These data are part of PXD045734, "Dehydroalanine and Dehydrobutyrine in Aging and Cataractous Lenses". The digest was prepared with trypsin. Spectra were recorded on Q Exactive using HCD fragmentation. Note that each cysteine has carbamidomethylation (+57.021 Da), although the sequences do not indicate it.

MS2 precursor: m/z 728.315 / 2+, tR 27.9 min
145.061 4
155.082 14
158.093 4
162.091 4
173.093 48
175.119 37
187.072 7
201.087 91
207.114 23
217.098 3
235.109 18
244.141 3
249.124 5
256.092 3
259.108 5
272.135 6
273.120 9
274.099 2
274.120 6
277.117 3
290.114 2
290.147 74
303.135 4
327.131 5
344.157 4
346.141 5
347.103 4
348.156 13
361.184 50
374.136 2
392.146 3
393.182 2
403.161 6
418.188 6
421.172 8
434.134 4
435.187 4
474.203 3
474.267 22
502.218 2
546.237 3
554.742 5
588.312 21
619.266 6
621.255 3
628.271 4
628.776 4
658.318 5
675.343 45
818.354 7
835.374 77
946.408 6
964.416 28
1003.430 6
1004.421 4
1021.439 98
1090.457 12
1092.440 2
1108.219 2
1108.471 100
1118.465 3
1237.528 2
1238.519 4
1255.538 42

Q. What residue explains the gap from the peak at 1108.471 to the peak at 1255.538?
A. Gap 147.067: phenylalanine (F), residue mass 147.068.

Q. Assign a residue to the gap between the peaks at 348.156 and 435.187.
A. Taking the difference yields 87.031, in agreement with serine (S), residue mass 87.032.

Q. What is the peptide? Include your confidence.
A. AEFSGECSNLADR (very strong)

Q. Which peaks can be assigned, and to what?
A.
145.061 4 int SG
155.082 14 n/a
158.093 4 y1-NH3
162.091 4 n/a
173.093 48 a2
175.119 37 y1
187.072 7 int GE
201.087 91 b2
207.114 23 int FS-CO
217.098 3 int FS-H2O
235.109 18 int FS
244.141 3 n/a
249.124 5 int EF-CO
256.092 3 n/a
259.108 5 int EF-H2O
272.135 6 y2-H2O
273.120 9 y2-NH3
274.099 2 n/a
274.120 6 n/a
277.117 3 int EF
290.114 2 n/a
290.147 74 y2
303.135 4 n/a
327.131 5 n/a
344.157 4 y3-NH3
346.141 5 n/a
347.103 4 int GEC
348.156 13 b3
361.184 50 y3
374.136 2 n/a
392.146 3 n/a
393.182 2 n/a
403.161 6 n/a
418.188 6 y7^2
421.172 8 int EFSG
434.134 4 int SGEC
435.187 4 b4
474.203 3 b5-H2O
474.267 22 y4
502.218 2 y9-H2O^2
546.237 3 n/a
554.742 5 y10^2
588.312 21 y5
619.266 6 y11-H2O^2
621.255 3 b6
628.271 4 y11^2
628.776 4 y11^2 isotope
658.318 5 y6-NH3
675.343 45 y6
818.354 7 y7-NH3
835.374 77 y7
946.408 6 y8-H2O
964.416 28 y8
1003.430 6 y9-H2O
1004.421 4 y9-NH3
1021.439 98 y9
1090.457 12 y10-H2O
1092.440 2 n/a
1108.219 2 n/a
1108.471 100 y10
1118.465 3 n/a
1237.528 2 y11-H2O
1238.519 4 y11-NH3
1255.538 42 y11

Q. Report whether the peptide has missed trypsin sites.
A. None present.

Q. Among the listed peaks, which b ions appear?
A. b2, b3, b4 and b6.